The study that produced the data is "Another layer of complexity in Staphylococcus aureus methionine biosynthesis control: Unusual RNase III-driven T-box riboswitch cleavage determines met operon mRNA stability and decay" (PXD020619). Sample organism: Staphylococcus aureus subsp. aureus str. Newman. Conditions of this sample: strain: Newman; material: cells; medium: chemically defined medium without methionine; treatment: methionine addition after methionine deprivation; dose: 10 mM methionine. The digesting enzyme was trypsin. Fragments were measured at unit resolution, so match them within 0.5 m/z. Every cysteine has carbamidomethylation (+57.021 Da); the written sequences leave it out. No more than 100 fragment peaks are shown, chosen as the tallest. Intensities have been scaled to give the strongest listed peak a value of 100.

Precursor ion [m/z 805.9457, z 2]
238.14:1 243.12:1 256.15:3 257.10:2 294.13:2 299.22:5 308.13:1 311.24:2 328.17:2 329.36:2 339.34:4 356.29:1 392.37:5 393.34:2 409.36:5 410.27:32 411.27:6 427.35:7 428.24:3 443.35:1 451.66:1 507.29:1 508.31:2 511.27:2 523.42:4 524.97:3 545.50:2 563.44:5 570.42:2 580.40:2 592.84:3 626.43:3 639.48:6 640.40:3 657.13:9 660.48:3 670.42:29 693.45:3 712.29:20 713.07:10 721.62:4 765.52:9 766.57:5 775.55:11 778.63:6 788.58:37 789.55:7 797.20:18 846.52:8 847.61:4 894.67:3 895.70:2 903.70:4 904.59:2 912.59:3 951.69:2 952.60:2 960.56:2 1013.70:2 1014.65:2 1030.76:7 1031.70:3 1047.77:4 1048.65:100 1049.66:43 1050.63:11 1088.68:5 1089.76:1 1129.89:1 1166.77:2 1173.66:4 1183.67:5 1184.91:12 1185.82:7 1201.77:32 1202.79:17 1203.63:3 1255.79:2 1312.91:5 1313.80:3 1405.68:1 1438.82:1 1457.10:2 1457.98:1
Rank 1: VAQGAK[Label:13C(6)15N(2)]PGEGGQLPGTK[Label:13C(6)15N(2)]
Confidence: 0.99
Modifications: a heavy SILAC label on K6 and a heavy SILAC label on K17 | Formula: C56[13C]12H115N17[15N]4O23 | Share of listed intensity explained: 64% | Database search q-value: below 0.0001 | Precursor neutral mass: 1609.877 Da | Order not shown by the fragments: V1-Q3, P14-G15, T16-K17
Assigned peaks: 256.15 [y2] | 299.22 [b3] | 339.34 [b4-NH3] | 356.29 [b4] | 392.37 [y4-H2O] | 409.36 [b5-H2O] | 410.27 [y4 or b5-NH3] | 427.35 [b5] | 428.24 [b5 isotope] | 523.42 [y5] | 524.97 [y11 2+] | 545.50 [b6-H2O] | 563.44 [b6] | 657.13 [y14 2+] | 660.48 [b7] | 765.52 [y8] | 766.57 [y8 isotope] | 797.20 [p-H2O 2+] | 846.52 [b9] | 847.61 [b9 isotope] | 894.67 [y9] | 895.70 [y9 isotope] | 903.70 [b10] | 904.59 [b10 isotope] | 951.69 [y10] | 960.56 [b11] | 1048.65 [y11] | 1049.66 [y11 isotope] | 1088.68 [b12] | 1089.76 [b12 isotope] | 1166.77 [y12-H2O] | 1183.67 [b13-H2O] | 1184.91 [y12] | 1185.82 [y12 isotope] | 1201.77 [b13] | 1202.79 [b13 isotope] | 1255.79 [y13] | 1312.91 [y14] | 1313.80 [y14 isotope] | 1438.82 [b16-H2O]